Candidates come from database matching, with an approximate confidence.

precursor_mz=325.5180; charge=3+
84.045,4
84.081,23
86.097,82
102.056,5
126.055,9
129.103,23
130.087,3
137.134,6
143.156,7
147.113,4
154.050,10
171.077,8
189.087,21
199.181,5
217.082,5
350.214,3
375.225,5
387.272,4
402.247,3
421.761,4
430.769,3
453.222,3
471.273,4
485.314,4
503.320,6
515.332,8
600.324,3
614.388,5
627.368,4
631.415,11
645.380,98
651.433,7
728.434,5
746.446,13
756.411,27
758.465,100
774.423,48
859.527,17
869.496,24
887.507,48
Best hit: SESRGAVRI
Probability: 55%
Lower-ranked matches: TDSRQVRL (40%)
Different peptides fit this precursor.
Observed mass: 973.532 Da
Explained peaks (best match): 84.05 immonium E-H2O, 86.10 immonium L/I, 102.06 immonium E, 189.09 a2, 217.08 b2, 387.27 y3, 515.33 y5, 758.47 y7, 869.50 y8-H2O, 887.51 y8

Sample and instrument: The material is from Homo sapiens. Conditions of this sample: extract: MHC class I immunoprecipitated peptides. The peptides were measured without protease digestion. Note that the instrument was orbitrap.